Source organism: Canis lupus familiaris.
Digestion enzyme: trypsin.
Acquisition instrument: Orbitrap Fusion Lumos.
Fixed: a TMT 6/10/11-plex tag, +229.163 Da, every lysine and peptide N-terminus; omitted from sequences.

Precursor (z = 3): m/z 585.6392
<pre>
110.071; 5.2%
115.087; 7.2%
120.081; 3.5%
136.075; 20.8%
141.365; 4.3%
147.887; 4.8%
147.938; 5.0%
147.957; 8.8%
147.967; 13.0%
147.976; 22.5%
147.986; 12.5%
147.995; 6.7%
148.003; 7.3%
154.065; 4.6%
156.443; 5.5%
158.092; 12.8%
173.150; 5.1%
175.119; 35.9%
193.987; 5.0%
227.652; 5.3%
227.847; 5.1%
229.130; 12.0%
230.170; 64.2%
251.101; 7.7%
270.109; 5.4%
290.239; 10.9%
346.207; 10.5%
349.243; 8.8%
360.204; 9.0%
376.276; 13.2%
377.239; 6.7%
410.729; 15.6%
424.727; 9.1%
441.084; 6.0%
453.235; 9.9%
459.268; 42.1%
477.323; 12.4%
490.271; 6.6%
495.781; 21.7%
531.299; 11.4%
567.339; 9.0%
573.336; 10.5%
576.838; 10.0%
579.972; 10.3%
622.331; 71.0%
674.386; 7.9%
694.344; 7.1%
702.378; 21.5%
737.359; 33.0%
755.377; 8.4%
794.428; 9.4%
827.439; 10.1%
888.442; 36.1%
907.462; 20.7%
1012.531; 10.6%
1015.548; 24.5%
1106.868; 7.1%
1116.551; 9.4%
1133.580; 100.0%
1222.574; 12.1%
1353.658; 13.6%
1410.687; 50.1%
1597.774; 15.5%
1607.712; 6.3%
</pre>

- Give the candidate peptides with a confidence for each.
  1) FRGEEGLDYGGVAR	0.99

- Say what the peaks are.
  * 120.081 = imm F
* 136.075 = imm Y
* 158.092 = y1-NH3
* 175.119 = y1
* 229.130 = y2-NH3
* 230.170 = intact tag
* 349.243 = a1
* 360.204 = b4++
* 377.239 = b1
* 424.727 = b5++
* 453.235 = b6++
* 459.268 = y5
* 573.336 = b3-NH3
* 622.331 = y6
* 702.378 = b4-NH3
* 737.359 = y7
* 755.377 = b12++
* 888.442 = b6-NH3
* 907.462 = y9
* 1116.551 = b8-NH3
* 1133.580 = b8
* 1222.574 = y12
* 1353.658 = b10
* 1410.687 = b11

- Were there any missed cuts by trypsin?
  1 missed, following R2.

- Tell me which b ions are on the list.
  b1, b4, b5, b6, b8, b10, b11 and b12.

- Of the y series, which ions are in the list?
  y1, y5, y6, y7, y9 and y12.